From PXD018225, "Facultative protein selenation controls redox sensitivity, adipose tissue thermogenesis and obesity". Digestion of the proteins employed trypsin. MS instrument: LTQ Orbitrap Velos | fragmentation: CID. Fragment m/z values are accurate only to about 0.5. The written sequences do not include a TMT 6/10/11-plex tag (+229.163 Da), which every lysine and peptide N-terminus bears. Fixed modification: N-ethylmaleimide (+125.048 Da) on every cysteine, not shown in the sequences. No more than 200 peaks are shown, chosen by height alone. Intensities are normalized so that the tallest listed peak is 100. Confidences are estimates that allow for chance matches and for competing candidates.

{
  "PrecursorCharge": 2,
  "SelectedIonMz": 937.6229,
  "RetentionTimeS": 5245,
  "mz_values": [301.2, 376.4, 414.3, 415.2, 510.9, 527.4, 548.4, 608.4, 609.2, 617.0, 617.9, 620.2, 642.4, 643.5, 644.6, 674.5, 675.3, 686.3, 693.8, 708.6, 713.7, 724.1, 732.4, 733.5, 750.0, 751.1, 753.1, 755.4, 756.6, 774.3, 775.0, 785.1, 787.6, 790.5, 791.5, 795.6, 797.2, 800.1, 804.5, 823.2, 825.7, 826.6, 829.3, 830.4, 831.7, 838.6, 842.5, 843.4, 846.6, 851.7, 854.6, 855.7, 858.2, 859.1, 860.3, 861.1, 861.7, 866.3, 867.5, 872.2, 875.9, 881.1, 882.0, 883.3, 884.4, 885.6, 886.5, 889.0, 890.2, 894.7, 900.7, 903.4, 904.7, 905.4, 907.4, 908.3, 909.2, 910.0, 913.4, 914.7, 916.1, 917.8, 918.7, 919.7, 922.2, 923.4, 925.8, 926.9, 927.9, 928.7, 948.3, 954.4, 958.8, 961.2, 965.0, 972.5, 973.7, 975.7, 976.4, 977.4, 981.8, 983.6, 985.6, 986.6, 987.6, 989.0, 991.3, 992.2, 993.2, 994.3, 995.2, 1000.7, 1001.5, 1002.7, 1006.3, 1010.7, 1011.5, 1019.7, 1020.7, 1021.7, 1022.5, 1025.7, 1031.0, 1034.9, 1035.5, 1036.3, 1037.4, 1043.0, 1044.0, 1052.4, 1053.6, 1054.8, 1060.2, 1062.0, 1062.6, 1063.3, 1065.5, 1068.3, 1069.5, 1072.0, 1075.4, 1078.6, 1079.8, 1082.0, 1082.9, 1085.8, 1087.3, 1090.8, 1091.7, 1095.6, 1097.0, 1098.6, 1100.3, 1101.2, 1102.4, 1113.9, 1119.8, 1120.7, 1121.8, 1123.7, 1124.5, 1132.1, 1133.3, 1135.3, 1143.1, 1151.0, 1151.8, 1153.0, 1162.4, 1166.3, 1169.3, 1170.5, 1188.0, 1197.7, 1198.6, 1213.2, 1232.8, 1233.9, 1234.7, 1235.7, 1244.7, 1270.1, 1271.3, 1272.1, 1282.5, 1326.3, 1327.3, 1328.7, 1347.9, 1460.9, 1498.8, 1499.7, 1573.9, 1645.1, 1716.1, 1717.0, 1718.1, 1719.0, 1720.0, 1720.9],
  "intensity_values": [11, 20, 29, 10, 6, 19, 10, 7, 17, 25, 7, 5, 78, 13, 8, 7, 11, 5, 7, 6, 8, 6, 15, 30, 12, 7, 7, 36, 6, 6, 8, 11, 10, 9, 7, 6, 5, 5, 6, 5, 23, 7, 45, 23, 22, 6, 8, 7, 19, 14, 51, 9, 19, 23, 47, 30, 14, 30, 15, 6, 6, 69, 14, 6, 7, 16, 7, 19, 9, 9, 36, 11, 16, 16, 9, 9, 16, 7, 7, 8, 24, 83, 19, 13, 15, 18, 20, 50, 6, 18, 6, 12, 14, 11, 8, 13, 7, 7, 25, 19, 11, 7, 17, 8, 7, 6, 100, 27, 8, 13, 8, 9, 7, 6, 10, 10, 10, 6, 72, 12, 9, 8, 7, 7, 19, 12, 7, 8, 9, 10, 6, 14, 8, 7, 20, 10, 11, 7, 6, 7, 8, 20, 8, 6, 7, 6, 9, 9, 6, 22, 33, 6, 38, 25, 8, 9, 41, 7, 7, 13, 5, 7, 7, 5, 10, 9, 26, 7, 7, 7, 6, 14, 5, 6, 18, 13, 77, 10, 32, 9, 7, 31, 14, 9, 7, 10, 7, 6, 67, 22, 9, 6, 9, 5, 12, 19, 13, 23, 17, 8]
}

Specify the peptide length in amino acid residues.
Residues: 11.

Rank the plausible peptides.
ALIDIVSSLKK
How sure: 99%

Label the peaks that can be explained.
{"376.4": "y1", "733.5": "y2", "846.6": "y3", "1020.7": "y5", "510.9": "y5 2+", "1119.8": "y6", "1232.8": "y7", "617.0": "y7 2+", "1347.9": "y8", "674.5": "y8 2+", "1460.9": "y9", "1573.9": "y10", "787.6": "y10 2+", "301.2": "b1", "414.3": "b2", "527.4": "b3", "642.4": "b4", "755.4": "b5", "854.6": "b6", "1002.7": "y5-H2O", "1010.7": "b8-H2O", "1123.7": "b9-H2O", "928.7": "parent-H2O 2+", "415.2": "b2 13C", "643.5": "b4 13C", "756.6": "b5 13C", "855.7": "b6 13C", "1021.7": "y5 13C", "1120.7": "y6 13C", "1124.5": "b9-H2O 13C", "1233.9": "y7 13C"}